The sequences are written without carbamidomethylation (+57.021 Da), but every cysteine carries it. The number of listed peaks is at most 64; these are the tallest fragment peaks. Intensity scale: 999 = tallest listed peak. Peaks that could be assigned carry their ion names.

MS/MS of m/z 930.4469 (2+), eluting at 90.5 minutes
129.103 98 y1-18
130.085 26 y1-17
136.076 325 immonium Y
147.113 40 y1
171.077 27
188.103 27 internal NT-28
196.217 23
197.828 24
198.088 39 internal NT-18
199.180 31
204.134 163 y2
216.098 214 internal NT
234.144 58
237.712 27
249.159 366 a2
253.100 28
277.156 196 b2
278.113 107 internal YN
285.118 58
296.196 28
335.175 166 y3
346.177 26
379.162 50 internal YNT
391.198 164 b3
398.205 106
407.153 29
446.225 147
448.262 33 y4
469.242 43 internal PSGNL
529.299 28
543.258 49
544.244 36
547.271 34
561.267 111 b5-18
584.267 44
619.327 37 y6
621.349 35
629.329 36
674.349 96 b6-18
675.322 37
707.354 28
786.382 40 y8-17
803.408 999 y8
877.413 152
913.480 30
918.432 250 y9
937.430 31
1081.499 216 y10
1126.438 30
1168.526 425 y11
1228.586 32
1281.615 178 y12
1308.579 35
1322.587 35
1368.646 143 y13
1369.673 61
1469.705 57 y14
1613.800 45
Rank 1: LYNTSLSYDPSGNLMGK
Probability: 99%
Modifications: none | Formula: C81H126N20O28S | Calculated monoisotopic mass: 1858.8771 Da | Matched intensity: 77% | Backbone bonds with an ion: 13 of 16 | Measured neutral mass: 1858.879 Da | Stretches of unproven order: L1-Y2, P10-S11, G12-N13

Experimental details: This sample is of Nematostella vectensis origin. Proteins were proteolysed with trypsin. Acquired on Q Exactive with HCD.